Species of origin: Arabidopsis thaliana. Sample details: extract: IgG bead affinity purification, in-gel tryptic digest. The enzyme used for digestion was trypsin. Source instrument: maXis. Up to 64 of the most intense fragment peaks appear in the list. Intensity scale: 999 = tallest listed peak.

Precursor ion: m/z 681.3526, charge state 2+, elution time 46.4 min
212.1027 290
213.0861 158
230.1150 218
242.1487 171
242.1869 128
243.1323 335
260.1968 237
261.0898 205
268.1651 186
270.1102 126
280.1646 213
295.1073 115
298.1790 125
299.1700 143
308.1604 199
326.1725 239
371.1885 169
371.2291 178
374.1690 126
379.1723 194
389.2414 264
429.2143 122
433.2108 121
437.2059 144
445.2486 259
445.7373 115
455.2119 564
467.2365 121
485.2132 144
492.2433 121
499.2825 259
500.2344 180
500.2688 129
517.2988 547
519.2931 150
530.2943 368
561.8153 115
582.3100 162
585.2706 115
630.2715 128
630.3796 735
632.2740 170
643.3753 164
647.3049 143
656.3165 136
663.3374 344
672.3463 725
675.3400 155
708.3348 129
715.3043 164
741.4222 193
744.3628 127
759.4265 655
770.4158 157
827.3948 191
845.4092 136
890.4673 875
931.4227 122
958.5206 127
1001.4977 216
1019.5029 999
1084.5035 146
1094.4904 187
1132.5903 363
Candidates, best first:
  QTLEMEIQELK - 0.99
Mods: none
Formula: C58H100N14O21S
Calculated mass: 1360.6908 Da
Share of listed intensity explained: 64%
Bonds covered: 8 of 10
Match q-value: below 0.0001
Precursor neutral mass: 1360.691 Da
Fragment annotation: 212.10 (b2-H2O), 213.09 (b2-NH3), 230.12 (b2), 242.15 (IQ internal), 242.19 (y2-H2O), 243.13 (LE internal), 260.20 (y2), 261.09 (EM internal), 326.17 (b3-NH3), 371.23 (y3-H2O), 389.24 (y3), 445.74 (y7++), 455.21 (b4-NH3), 499.28 (y4-H2O), 500.23 (EIQE internal), 500.27 (y4-NH3), 517.30 (y4), 585.27 (b5-H2O), 630.38 (y5), 672.35 (prec-H2O++), 715.30 (b6-NH3), 741.42 (y6-H2O), 759.43 (y6), 827.39 (b7-H2O), 845.41 (b7), 890.47 (y7), 1001.50 (y8-H2O), 1019.50 (y8), 1084.50 (b9-H2O), 1132.59 (y9)